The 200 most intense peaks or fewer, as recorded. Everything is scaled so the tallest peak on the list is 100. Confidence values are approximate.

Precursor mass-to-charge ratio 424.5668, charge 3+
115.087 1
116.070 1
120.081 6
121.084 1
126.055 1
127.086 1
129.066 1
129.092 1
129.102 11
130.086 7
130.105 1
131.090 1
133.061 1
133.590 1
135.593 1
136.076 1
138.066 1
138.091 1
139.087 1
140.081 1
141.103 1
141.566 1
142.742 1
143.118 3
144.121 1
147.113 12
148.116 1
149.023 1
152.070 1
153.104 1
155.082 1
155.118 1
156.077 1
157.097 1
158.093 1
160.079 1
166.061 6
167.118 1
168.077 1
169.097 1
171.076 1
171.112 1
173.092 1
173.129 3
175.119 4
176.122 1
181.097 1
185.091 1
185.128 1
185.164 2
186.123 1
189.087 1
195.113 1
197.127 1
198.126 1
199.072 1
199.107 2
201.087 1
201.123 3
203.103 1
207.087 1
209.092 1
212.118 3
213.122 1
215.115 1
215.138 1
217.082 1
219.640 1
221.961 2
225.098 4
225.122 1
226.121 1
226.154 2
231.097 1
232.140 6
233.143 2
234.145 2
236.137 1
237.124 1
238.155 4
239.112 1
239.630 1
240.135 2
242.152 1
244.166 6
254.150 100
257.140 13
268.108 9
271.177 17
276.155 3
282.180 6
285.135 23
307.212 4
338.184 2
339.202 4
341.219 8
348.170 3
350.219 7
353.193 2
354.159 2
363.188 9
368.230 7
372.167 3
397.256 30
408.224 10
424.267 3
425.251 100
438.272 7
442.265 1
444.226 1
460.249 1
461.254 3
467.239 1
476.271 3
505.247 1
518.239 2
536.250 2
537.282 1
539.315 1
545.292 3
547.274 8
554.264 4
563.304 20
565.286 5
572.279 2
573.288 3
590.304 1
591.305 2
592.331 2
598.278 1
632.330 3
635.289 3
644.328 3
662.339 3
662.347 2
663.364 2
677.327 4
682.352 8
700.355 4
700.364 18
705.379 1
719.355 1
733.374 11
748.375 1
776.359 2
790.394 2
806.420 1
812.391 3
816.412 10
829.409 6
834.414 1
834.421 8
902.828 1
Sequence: HRPSSPATPPPK
Probability: 99%
Mods: none; Monoisotopic mass: 1270.6782 Da; Error: +0.3 ppm; Explained intensity: 16%; Bonds covered: 8 of 11; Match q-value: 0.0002; Source protein: Serine/arginine repetitive matrix protein 1 (Srrm1, Q52KI8); Residues: 397-408; Organism: Mus musculus; Residues the ladder does not order: H1-S4
Peaks accounted for:
147.113 y1 +K
244.166 y2 +P
341.219 y3 +P
171.112 y3^2
438.272 y4 +P
219.640 y4^2
539.315 y5 +T
239.630 b4^2
565.286 b5 +S
662.339 b6 +P
733.374 b7 +A
834.421 b8 +T
129.102 y1-H2O
130.086 y1-NH3
226.154 y2-H2O
276.155 b2-H2O
547.274 b5-H2O
644.328 b6-H2O
816.412 b8-H2O
705.379 a7
130.105 y1-H2O iso1
131.090 y1-NH3 iso1
148.116 y1 iso1

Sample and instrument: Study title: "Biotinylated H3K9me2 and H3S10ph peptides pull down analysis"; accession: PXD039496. The material is from Mus musculus. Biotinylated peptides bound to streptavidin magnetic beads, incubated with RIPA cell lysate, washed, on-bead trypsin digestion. Digestion was done with trypsin. Instrument | Orbitrap Fusion Lumos. Peaks come from MaxQuant's processed lists, in which most multiply charged fragments are given as 1+.